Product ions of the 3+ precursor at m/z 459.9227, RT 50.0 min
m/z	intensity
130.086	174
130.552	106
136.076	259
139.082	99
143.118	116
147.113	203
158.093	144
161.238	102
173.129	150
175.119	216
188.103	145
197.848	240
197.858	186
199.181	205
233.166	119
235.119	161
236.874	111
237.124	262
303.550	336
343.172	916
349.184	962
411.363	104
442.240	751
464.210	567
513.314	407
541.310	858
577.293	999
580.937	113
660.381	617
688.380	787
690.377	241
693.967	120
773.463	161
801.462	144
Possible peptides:
1. RADVVFIIDSSR | 0.99
Modifications: none
Monoisotopic mass: 1376.7412 Da
Error: +3.7 ppm
Matched intensity: 70%
Source protein: Matrilin-2 (MATN2, A0A5F5PRJ3)
Organism: Equus caballus
Marked peaks:
mz,ion
158.09,y1-NH3
175.12,y1
343.17,b3
349.18,y3
442.24,b4
464.21,y4
513.31,a5
541.31,b5
577.29,y5
660.38,a6
688.38,b6
690.38,y6
773.46,a7
801.46,b7

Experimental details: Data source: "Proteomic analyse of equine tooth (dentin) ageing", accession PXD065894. The sample derives from Equus caballus. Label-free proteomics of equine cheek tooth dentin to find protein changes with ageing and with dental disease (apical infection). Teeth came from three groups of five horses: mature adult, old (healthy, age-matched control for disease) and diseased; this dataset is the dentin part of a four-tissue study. Conditions of this sample: material: dentin. Proteolysis: trypsin. Measured on Q Exactive HF.